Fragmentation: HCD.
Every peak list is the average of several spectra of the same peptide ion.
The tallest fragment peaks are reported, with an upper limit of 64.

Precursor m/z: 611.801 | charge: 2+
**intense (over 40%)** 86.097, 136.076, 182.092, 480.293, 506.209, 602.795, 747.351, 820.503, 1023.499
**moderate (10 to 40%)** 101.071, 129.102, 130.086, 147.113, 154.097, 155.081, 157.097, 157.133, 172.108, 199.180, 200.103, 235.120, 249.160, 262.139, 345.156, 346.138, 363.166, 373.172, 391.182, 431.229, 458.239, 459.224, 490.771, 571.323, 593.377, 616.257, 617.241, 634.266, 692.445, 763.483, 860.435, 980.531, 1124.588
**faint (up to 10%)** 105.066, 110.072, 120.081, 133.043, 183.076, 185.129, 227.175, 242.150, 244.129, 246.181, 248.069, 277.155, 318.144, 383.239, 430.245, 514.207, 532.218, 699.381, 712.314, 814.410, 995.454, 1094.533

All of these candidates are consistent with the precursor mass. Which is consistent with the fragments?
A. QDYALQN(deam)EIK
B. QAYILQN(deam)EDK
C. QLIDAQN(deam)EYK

Option: B; peptide: QAYILQN(deam)EDK. Matched b and y ions per candidate: 2 for A, 11 for B and 3 for C.

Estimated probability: 99%
Ions assigned: 86.097 Imm-L/I | 101.071 a1 | 129.102 y1-H2O | 130.086 y1-NH3 | 136.076 Imm-Y | 147.113 y1 | 172.108 a2 | 182.092 b2-H2O | 183.076 b2-NH3 | 199.180 internal-IL-CO | 200.103 b2 | 227.175 internal-IL | 242.150 internal-LQ | 244.129 y2-H2O | 249.160 internal-YI-CO | 262.139 y2 | 277.155 internal-YI | 345.156 b3-H2O | 346.138 b3-NH3 | 363.166 b3 | 373.172 y3-H2O | 391.182 y3 | 458.239 b4-H2O | 459.224 b4-NH3 | 506.209 y4 | 571.323 b5-H2O | 602.795 precursor-H2O++ | 616.257 y5-H2O | 617.241 y5-NH3 | 634.266 y5 | 699.381 b6-H2O | 747.351 y6 | 814.410 b7-H2O | 860.435 y7 | 1023.499 y8 | 1094.533 y9